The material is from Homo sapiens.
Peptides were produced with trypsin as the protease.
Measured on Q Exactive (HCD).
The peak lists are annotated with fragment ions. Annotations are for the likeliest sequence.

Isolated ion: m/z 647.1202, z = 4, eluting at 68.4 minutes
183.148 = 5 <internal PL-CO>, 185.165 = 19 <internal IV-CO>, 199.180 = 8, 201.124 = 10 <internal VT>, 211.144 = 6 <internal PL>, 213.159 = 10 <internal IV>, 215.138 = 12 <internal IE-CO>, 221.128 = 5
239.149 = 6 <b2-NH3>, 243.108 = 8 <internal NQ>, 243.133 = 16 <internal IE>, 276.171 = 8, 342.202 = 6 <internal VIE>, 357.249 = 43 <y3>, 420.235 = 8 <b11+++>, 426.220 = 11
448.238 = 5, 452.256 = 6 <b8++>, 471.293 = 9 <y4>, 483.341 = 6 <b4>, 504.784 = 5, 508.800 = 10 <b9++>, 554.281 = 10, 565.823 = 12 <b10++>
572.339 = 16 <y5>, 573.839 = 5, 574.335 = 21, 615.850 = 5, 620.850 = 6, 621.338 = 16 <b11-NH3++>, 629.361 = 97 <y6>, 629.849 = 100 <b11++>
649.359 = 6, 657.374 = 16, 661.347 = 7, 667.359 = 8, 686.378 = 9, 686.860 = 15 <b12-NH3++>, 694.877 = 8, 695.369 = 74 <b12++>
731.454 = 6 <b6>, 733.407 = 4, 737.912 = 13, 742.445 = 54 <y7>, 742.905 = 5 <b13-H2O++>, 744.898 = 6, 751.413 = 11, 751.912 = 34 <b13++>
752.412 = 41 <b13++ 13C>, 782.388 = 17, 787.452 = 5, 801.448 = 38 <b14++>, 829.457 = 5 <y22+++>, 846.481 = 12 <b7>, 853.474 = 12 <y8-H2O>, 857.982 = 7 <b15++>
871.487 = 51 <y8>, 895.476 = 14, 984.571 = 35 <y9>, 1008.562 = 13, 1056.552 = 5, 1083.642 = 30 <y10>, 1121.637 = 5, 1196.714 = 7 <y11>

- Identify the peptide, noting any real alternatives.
  * VRKVTFN(deam)GLNQMIVIELGTNPLK | confident, 98%

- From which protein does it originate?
  Decorin (DCN, P07585), residues 165 to 187.